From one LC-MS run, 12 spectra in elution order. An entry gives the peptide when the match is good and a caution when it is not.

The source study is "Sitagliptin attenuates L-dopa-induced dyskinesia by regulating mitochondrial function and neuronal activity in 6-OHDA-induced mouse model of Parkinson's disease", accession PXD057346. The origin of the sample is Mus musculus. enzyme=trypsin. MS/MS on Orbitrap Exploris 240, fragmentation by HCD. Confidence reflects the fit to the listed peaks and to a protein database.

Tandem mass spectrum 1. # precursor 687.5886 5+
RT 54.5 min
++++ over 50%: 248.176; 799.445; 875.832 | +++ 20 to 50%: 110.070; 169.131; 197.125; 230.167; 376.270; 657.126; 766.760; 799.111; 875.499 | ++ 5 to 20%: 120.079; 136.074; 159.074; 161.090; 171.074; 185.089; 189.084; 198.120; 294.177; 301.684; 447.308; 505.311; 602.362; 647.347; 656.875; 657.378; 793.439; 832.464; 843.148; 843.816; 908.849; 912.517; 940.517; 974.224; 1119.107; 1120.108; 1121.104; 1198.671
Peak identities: 376.270: y1+ +K[TMT6plex] | 766.760: y16+++ | 799.111: y17+++ +P | 647.347: b5+ | 940.517: b8+ +PPV | 912.517: a8+ | 230.167: intact tag | 799.445: y17+++ iso1
Peptide call: [TMT6plex]-TSAASPPVVPSAEQPRPIVEEELSK[TMT6plex]K[TMT6plex] [60%]

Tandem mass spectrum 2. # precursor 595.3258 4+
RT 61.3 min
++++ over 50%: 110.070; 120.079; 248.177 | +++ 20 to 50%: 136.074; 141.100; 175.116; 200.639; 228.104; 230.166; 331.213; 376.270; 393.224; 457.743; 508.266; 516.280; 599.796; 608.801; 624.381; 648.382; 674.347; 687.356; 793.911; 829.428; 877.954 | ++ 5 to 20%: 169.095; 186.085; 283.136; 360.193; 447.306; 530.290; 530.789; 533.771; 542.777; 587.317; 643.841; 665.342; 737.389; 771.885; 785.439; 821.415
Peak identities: 175.116: y1+ +R | 643.841: y11++ | 687.356: y12++ +S | 793.911: y14++ +NV | 829.428: y15++ +A | 877.954: y16++ +P | 331.213: b1+ +[TMT6plex]-T | 624.381: b4+ +PPV | 283.136: PAN internal | 110.070: Imm-H | 120.079: Imm-F | 230.166: intact tag
Peptide call: [TMT6plex]-TPPVPANVSGATVLREFHTR [90%]

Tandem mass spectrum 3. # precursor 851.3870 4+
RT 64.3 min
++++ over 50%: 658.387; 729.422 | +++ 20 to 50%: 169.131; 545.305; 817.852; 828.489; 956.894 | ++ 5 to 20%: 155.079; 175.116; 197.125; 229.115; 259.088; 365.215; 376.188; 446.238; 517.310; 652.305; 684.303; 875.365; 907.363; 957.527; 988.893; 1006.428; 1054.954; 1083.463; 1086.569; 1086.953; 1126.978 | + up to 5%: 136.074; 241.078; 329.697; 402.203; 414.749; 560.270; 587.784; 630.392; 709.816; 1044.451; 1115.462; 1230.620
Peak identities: 175.116: y1+ +R | 684.303: y12++ | 907.363: y16++ | 988.893: y17++ +Y | 1086.953: y19++ +PV | 1115.462: y20++ +G | 446.238: b2+ +[TMT6plex]-SE | 545.305: b3+ +V | 658.387: b4+ +I | 729.422: b5+ +A | 828.489: b6+ +V | 957.527: b7+ +E | 1086.569: b8+ +E | 1230.620: b10+ +SG | 402.203: y4-CH4SO+ | 560.270: y6-CH4SO+ | 652.305: y12-CH4SO++ | 875.365: y16-CH4SO++ | 956.894: y17-CH4SO++ | 1054.954: y19-CH4SO++ | 1083.463: y20-CH4SO++ | 517.310: a3+ | 630.392: a4+ | 155.079: GP internal | 169.131: PV-CO internal | 197.125: PV internal | 229.115: EV internal | 241.078: EE-H2O internal | 259.088: EE internal | 136.074: Imm-Y
Peptide call: [TMT6plex]-SEVIAVEESGPVYDSEDELEESRGTM[Oxidation]GSR [90%]

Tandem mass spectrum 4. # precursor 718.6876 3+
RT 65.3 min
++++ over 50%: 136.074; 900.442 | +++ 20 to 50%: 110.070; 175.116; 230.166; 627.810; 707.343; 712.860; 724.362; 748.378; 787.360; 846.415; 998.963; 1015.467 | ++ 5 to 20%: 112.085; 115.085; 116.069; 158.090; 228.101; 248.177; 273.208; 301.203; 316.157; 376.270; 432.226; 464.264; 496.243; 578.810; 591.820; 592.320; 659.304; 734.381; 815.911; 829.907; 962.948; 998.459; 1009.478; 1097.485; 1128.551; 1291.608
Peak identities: 175.116: y1+ +R | 496.243: y4+ +YSA | 659.304: y5+ +Y | 787.360: y7+ +GA | 900.442: y8+ +L | 1015.467: y9+ +D | 1128.551: y10+ +L | 1291.608: y11+ +Y | 724.362: y12++ +R | 301.203: b1+ +[TMT6plex]-A | 464.264: b2+ +Y | 592.320: b3+ +Q | 707.343: b4+ +D | 432.226: b5++ +R | 627.810: b8++ +YLD | 712.860: b10++ +LG | 748.378: b11++ +A | 829.907: b12++ +Y | 158.090: y1-NH3+ | 316.157: y3-NH3+ | 846.415: b5-NH3+ | 1009.478: b6-NH3+ | 273.208: a1+ | 112.085: Imm-R-NH3 | 136.074: Imm-Y | 230.166: intact tag
Peptide call: [TMT6plex]-AYQDRYLDLGAYYSAR [99%]

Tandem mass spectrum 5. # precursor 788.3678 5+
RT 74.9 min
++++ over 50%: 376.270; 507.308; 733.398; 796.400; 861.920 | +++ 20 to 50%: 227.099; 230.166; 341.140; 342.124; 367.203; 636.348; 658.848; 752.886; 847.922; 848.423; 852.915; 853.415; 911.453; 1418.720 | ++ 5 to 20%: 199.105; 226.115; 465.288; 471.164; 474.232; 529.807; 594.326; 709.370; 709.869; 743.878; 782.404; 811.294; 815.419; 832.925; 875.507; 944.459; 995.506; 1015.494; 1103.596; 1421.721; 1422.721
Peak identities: 376.270: y1+ +K[TMT6plex] | 507.308: y2+ +M | 636.348: y3+ +E | 733.398: y4+ +P | 367.203: y4++ | 848.423: y5+ +D | 465.288: b5++ | 529.807: b6++ +E | 594.326: b7++ +E | 658.848: b8++ +E | 709.370: b9++ +T | 752.886: b10++ +S | 796.400: b11++ +S | 861.920: b12++ +M | 911.453: b13++ +V | 743.878: b10-H2O++ | 852.915: b12-H2O++ | 1015.494: b15-NH3++ | 199.105: PE-CO internal | 226.115: PQ internal | 227.099: PE internal | 341.140: PQD internal | 342.124: DPE internal | 471.164: PEDE internal | 230.166: intact tag | 709.869: b9++ iso1 | 853.415: b12-H2O++ iso1
Peptide call: [TMT6plex]-DAGVK[TMT6plex]EEETSSMVPQDPEDELETDDPEMK[TMT6plex] [99%]

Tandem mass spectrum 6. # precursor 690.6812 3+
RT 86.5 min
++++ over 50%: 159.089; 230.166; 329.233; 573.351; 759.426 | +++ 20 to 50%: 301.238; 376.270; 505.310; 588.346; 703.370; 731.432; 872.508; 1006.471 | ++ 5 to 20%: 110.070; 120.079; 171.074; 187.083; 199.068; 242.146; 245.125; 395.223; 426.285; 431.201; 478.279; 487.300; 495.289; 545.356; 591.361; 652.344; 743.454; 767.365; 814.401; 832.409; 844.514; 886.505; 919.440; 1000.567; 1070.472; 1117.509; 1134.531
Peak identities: 376.270: y1+ +K[TMT6plex] | 505.310: y2+ +E | 652.344: y3+ +M[Oxidation] | 767.365: y4+ +D | 1070.472: y7+ +SSE | 329.233: b1+ +[TMT6plex]-V | 426.285: b2+ +P | 573.351: b3+ +F | 759.426: b4+ +W | 872.508: b5+ +L | 1000.567: b6+ +Q | 487.300: y2-H2O+ | 588.346: y3-CH4SO+ | 703.370: y4-CH4SO+ | 832.409: y5-CH4SO+ | 919.440: y6-CH4SO+ | 1006.471: y7-CH4SO+ | 1134.531: y8-CH4SO+ | 301.238: a1+ | 545.356: a3+ | 731.432: a4+ | 844.514: a5+ | 242.146: LQ internal | 245.125: PF internal | 431.201: PFW internal | 120.079: Imm-F | 159.089: Imm-W | 230.166: intact tag
Peptide call: [TMT6plex]-VPFWLQSSEDM[Oxidation]EK[TMT6plex] [99%]

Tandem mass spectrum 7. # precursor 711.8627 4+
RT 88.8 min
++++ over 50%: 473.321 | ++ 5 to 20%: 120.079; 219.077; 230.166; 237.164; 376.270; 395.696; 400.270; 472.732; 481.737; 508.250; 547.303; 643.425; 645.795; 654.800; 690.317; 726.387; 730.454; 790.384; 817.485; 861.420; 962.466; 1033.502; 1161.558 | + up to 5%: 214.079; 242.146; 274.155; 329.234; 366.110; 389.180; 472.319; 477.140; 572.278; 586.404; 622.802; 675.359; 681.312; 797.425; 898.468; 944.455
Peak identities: 376.270: y1+ +K[TMT6plex] | 473.321: y2+ +P | 237.164: y2++ | 790.384: b4+ | 395.696: b4++ | 508.250: b7++ +PAG | 797.425: y12-H2O++ | 726.387: b4-CH4SO+ | 219.077: AM[Oxidation] internal | 230.166: intact tag
Peptide call: [TMT6plex]-M[Oxidation]PRC[Carbamidomethyl]PAGAM[Oxidation]DEGPVDLRTRPK[TMT6plex] [60%]

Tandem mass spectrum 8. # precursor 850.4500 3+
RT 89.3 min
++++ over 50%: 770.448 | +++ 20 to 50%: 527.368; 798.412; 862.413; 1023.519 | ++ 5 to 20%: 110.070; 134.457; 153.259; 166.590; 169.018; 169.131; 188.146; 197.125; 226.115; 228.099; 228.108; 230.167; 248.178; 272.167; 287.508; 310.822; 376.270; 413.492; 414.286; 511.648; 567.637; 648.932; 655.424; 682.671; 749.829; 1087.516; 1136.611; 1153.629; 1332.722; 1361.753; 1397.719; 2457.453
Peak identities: 272.167: y2+ +PR | 862.413: y7+ | 1087.516: y9+ +PQ | 414.286: b2+ +[TMT6plex]-AL | 527.368: b3+ +L | 655.424: b4+ +Q | 770.448: b5+ +D | 1153.629: b9+ | 798.412: y7-CH4SO+ | 1023.519: y9-CH4SO+ | 1136.611: b9-NH3+ | 1332.722: b11-NH3+ | 169.131: PV-CO internal | 197.125: PV internal | 226.115: QP internal | 230.167: intact tag
Peptide call: [TMT6plex]-ALLQDPASQPVLPQPQM[Oxidation]AFPR [90%]

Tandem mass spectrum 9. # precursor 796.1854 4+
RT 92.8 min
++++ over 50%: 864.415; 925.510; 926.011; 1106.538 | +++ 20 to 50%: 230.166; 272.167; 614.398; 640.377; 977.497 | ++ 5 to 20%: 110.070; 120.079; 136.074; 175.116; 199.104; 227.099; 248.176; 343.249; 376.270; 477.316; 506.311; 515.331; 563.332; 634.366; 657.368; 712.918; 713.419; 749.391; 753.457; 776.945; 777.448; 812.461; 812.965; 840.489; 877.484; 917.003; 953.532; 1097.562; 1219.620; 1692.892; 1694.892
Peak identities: 376.270: y1+ +K[TMT6plex] | 477.316: y2+ +T | 640.377: y3+ +Y | 753.457: y4+ +I | 953.532: y6+ +AE | 712.918: y8++ +NK[TMT6plex] | 776.945: y9++ +Q | 812.461: y10++ +A | 925.510: y12++ +PE | 343.249: b1+ +[TMT6plex]-I | 506.311: b2+ +Y | 563.332: b3+ +G | 634.366: b4+ +A | 749.391: b5+ +D | 864.415: b6+ +D | 977.497: b7+ +I | 1106.538: b8+ +E | 1219.620: b9+ +L | 917.003: y12-NH3++ | 199.104: PE-CO internal | 227.099: PE internal | 136.074: Imm-Y | 230.166: intact tag | 713.419: y8++ iso1 | 777.448: y9++ iso1 | 812.965: y10++ iso1 | 926.011: y12++ iso1
Peptide call: [TMT6plex]-IYGADDIELLPEAQNK[TMT6plex]AEIYTK[TMT6plex] [99%]

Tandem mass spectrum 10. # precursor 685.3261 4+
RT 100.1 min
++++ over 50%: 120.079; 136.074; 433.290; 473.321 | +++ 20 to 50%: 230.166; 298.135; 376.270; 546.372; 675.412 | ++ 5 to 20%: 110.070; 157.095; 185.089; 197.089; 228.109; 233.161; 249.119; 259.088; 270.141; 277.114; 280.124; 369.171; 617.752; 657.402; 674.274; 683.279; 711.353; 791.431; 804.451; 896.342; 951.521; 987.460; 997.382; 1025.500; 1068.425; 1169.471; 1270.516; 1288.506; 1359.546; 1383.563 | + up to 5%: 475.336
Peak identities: 376.270: y1+ +K[TMT6plex] | 433.290: y2+ +G | 546.372: y3+ +L | 675.412: y4+ +E | 804.451: y5+ +E | 951.521: y6+ +F | 1383.563: b12+ | 657.402: y4-H2O+ | 197.089: b2-H2O+ | 298.135: b3-H2O+ | 369.171: b4-H2O+ | 683.279: b12-H2O++ | 249.119: FT internal | 259.088: EE internal | 277.114: FE internal | 120.079: Imm-F | 136.074: Imm-Y | 230.166: intact tag
Peptide call: [Acetyl]-ATTATC[Carbamidomethyl]TRFTDDYQLFEELGK[TMT6plex] [90%]

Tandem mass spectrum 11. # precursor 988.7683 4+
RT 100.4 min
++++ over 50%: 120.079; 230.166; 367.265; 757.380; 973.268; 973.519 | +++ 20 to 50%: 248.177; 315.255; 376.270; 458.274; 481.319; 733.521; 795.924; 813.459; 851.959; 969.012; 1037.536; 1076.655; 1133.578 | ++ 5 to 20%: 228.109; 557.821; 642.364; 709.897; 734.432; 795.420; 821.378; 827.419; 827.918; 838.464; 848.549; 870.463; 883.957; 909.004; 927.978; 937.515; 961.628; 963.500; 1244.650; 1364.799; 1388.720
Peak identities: 376.270: y1+ +K[TMT6plex] | 733.521: y2+ +K[TMT6plex] | 367.265: y2++ | 848.549: y3+ +D | 961.628: y4+ +L | 481.319: y4++ | 1076.655: y5+ +D | 870.463: y11++ | 458.274: b2+ +[TMT6plex]-LD | 821.378: b5+ +TM[Oxidation]D | 827.419: b11++ | 883.957: b12++ +L | 969.012: b14++ +LG | 757.380: b5-CH4SO+ | 315.255: a1+ | 120.079: Imm-F | 230.166: intact tag | 827.918: b11++ iso1
Peptide call: [TMT6plex]-LDTM[Oxidation]DK[TMT6plex]PAYSGLLGFEDNFSSLDLDK[TMT6plex]K[TMT6plex] [90%]

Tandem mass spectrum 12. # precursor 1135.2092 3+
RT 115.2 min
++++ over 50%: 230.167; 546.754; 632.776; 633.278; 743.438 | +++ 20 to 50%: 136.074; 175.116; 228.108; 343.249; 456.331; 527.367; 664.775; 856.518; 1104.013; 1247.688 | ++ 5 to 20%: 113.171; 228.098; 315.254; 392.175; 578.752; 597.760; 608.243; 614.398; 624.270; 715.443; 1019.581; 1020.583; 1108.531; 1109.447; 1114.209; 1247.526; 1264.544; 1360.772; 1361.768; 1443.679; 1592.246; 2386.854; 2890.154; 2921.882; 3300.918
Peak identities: 175.116: y1+ +R | 578.752: y9++ | 664.775: y11++ +GD | 343.249: b1+ +[TMT6plex]-L | 456.331: b2+ +L | 527.367: b3+ +A | 614.398: b4+ +S | 743.438: b5+ +E | 856.518: b6+ +I | 1019.581: b7+ +Y | 1247.688: b9+ +DI | 1360.772: b10+ +L | 546.754: y9-CH4SO++ | 1264.544: y11-CH4SO+ | 632.776: y11-CH4SO++ | 315.254: a1+ | 715.443: a5+ | 392.175: IYD internal | 136.074: Imm-Y | 230.167: intact tag | 633.278: y11-CH4SO++ iso1 | 1361.768: b10+ iso1
Peptide call: [TMT6plex]-LLASEIYDILQSSNLADGDSFNEM[Oxidation]NSRR [90%]